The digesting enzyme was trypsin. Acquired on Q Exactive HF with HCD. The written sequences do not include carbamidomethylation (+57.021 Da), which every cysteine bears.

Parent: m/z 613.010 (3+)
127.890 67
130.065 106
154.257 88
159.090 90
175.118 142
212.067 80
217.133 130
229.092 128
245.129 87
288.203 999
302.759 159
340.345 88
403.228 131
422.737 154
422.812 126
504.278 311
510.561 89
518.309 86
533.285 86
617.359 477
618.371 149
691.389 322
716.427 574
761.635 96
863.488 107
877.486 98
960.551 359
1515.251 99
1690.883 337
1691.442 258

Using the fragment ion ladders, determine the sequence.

For the precursor at m/z 613.010 in charge state 3+, the neutral mass is 1836.008 Da.

With water plus a proton (19.018) as the starting point, the y ladder from the C-terminus reads:
y1 175.118: +156.100 = R
y2 288.203: +113.085 = L/I
y3 403.228: +115.025 = D
y4 504.278: +101.050 = T
y5 617.359: +113.081 = L/I
y6 716.427: +99.068 = V
y7 863.488: +147.061 = F
y8 960.551: +97.063 = P
Step from the final y ion to the whole peptide (MH+): 876.46 = residues left unassigned

Take a proton (1.007) as the start and read the b series from the N-terminus:
b2 229.092: +228.085 = tentatively M + P, or N + N, order unknown
b ion 691.389: +462.297 = residues left unassigned

b 691.389 plus y 960.551 differs from the neutral mass plus two protons by 186.08 = W

That gives {228.085}{462.297}WPFVLTDLR; these steps do not settle the rest. Each L may be isoleucine.

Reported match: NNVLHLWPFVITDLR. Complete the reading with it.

NN weighs 228.086, for the gap of 228.085.
VLHL weighs 462.295, for the gap of 462.297.
Total: 1836.005 Da calculated, 1836.008 Da from the precursor.

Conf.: confident
Explained peaks: 159.090 (Imm-W), 175.118 (y1), 212.067 (b2-NH3), 217.133 (PF-CO internal), 229.092 (b2), 245.129 (PF internal), 288.203 (y2), 403.228 (y3), 504.278 (y4), 617.359 (y5), 691.389 (b6), 716.427 (y6), 863.488 (y7), 960.551 (y8)